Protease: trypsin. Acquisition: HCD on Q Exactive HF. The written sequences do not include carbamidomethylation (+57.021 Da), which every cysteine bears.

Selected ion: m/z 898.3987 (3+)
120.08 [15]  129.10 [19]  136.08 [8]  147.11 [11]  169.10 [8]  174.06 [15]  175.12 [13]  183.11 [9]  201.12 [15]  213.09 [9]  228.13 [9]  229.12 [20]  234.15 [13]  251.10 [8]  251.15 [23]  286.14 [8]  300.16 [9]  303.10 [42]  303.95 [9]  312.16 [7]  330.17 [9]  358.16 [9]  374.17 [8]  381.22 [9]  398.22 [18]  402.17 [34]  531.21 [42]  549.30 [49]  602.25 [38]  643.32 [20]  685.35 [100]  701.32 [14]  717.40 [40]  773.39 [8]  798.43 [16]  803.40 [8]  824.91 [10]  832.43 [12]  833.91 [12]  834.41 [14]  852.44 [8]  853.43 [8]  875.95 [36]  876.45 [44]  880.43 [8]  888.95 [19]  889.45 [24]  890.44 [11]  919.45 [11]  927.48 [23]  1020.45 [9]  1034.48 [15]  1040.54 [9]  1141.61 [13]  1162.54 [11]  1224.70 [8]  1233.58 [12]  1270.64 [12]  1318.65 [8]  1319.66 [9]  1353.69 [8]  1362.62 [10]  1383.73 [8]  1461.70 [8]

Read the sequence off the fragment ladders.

Taking the precursor at m/z 898.3987 with its charge of 3+, we get a neutral mass of 2692.174 Da.

The y ladder begins at 19.018 (water plus a proton) and is read from the C-terminus:
y1 147.11: +128.09 = K
y2 234.15: +87.04 = S
y3 381.22: +147.07 = F
y5 549.30: +168.08 = a gap that fits A + P (order open)
y7 717.40: +168.10 = a gap that fits A + P (order open)
y8 832.43: +115.03 = D
y9 919.45: +87.02 = S
y10 1034.48: +115.03 = D
y11 1162.54: +128.06 = Q
y12 1233.58: +71.04 = A
y13 1362.62: +129.04 = E
y14 1461.70: +99.08 = V
MH+ exceeds the last y ion by 1231.48, corresponding to residues left unassigned

b ions read from the N-terminal end; the starting point is a proton (1.007):
b1 174.06: +173.05 = M with the terminal +42.01
b2 303.10: +129.04 = E
b3 402.17: +99.07 = V
b4 531.21: +129.04 = E
b5 602.25: +71.04 = A
b6 701.32: +99.07 = V

Given the precursor mass, the b ion at 701.32 and the y ion at 1461.70 break bonds that are 531.17 apart: residues left unassigned

Reading, N- to C-terminus: [+42.0106]-MEVEAV[531.17]VEAQDSD[168.10][168.08]FSK (unresolved stretches are given as masses).

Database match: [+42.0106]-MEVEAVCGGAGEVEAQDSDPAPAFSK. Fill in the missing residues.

531.17: C[+57.0215]GGAGE, 531.175 by calculation
168.10: PA, 168.090 by calculation
168.08: PA, 168.090 by calculation
Calculated mass 2692.163 Da; observed 2692.174 Da.

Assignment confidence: near certain, 99%
Peak assignments: 549.30 [y_5+] | 303.10 [b_2+] | 531.21 [b_4+] | 717.40 [y_7+] | 602.25 [b_5+] | 402.17 [b_3+] | 129.10 [y_1-H2O+] | 1034.48 [y_10+] | 174.06 [b_1+] | 120.08 [F immonium] | 701.32 [b_6+] | 234.15 [y_2+] | 832.43 [y_8+] | 1233.58 [y_12+] | 147.11 [y_1+] | 1162.54 [y_11+] | 919.45 [y_9+] | 1362.62 [y_13+] | 300.16 [internal-VEA] | 358.16 [internal-EVE] | 381.22 [y_3+] | 374.17 [a_3+] | 1461.70 [y_14+]
Another precursor seems to contribute: DAVQLETLELPPGCVR (2+, m/z 898.97): 175.12 [y_1+] | 286.14 [b_3+] | 685.35 [y_6+] | 798.43 [y_7+] | 927.48 [y_8+] | 1141.61 [y_10+] | 1383.73 [y_12+]